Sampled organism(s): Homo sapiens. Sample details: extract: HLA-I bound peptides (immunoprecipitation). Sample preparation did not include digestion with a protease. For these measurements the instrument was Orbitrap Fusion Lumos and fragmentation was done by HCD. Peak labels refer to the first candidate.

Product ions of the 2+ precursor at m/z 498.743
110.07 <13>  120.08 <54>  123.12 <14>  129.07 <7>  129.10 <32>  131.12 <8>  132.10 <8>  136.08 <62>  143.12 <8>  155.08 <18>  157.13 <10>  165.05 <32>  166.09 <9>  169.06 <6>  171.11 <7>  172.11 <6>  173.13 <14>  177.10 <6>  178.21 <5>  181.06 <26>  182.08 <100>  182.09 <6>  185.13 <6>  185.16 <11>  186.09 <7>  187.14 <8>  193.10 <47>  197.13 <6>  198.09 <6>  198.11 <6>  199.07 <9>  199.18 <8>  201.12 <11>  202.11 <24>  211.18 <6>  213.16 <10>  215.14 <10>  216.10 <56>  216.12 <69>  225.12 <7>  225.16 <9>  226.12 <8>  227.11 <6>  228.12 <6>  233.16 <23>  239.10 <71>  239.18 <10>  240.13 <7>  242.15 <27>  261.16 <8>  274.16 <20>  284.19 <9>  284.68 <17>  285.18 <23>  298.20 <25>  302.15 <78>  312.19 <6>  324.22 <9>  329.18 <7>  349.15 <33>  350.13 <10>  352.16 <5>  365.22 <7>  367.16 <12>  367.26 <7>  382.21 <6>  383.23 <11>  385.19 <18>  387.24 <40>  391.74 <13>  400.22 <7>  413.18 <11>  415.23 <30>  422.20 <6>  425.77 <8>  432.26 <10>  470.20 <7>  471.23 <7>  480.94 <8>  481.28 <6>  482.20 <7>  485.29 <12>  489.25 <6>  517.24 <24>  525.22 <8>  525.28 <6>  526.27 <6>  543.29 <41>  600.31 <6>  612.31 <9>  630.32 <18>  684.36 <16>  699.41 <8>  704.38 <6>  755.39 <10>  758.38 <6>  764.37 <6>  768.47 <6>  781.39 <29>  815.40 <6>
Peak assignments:
y1 +Y 182.08
y2 +G 239.10
y3 +Q 367.16
y7 781.39
b2 +SQ 216.10
b5 +PGF 517.24
b6 +I 630.32
b7 +Q 758.38
b8 +G 815.40
y3-H2O 349.15
y3-NH3 350.13
b2-H2O 198.09
b2-NH3 199.07
b4-H2O 352.16
b6-H2O 612.31
a5 489.25
int(PGF) 302.15
int(PGFI) 415.23
int(PGFIQ) 543.29
int(PGFIQG) 600.31
imm F 120.08
imm Y 136.08
Best match: SQPGFIQGY
Match confidence: 99%
Molecular formula: C46H65N11O14 | Backbone bonds with an ion: 5 of 8 | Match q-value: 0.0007 | Protein: Oncostatin-M-specific receptor subunit beta (OSMR, Q99650)